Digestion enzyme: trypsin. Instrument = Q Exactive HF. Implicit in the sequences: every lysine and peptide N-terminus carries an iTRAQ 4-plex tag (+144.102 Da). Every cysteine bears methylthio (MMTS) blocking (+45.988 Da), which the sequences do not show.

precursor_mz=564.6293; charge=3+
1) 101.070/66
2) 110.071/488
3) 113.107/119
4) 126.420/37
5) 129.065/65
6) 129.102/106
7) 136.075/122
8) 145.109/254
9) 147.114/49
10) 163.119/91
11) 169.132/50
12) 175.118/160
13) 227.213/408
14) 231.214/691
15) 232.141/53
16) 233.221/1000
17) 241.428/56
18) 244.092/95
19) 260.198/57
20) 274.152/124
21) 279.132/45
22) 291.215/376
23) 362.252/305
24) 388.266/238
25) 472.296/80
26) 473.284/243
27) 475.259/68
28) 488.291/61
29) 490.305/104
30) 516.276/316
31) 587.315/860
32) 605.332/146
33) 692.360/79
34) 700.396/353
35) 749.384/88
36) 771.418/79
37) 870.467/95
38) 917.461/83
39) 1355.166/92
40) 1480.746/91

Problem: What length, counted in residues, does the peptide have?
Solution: Length: 14 residues.

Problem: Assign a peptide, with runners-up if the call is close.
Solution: EIEAIAGDGSDQAK - 99%

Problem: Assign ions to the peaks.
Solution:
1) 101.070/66 Imm-Q
2) 110.071/488 ?
3) 113.107/119 ?
4) 126.420/37 ?
5) 129.065/65 ?
6) 129.102/106 ?
7) 136.075/122 ?
8) 145.109/254 whole tag
9) 147.114/49 ?
10) 163.119/91 ?
11) 169.132/50 ?
12) 175.118/160 ?
13) 227.213/408 ?
14) 231.214/691 ?
15) 232.141/53 ?
16) 233.221/1000 ?
17) 241.428/56 ?
18) 244.092/95 internal AGD
19) 260.198/57 ?
20) 274.152/124 b(1)
21) 279.132/45 ?
22) 291.215/376 y(1)
23) 362.252/305 y(2)
24) 388.266/238 ?
25) 472.296/80 y(3)-H2O
26) 473.284/243 y(3)-NH3
27) 475.259/68 ?
28) 488.291/61 a(3)
29) 490.305/104 y(3)
30) 516.276/316 b(3)
31) 587.315/860 b(4)
32) 605.332/146 y(4)
33) 692.360/79 y(5)
34) 700.396/353 b(5)
35) 749.384/88 y(6)
36) 771.418/79 ?
37) 870.467/95 ?
38) 917.461/83 ?
39) 1355.166/92 ?
40) 1480.746/91 ?

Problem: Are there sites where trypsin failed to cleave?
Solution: Zero missed sites.

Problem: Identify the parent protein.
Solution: Eukaryotic translation initiation factor 4B1 (TRITD_2Bv1G168820, A0A9R1RP18, Triticum turgidum), residues 430 to 443 (other genes whose proteins hold it: 1).

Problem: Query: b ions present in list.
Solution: b1, b3, b4 and b5.

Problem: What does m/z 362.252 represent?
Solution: What appears at m/z 362.252 is y(2), namely the last 2 residues (AK), charge 1+.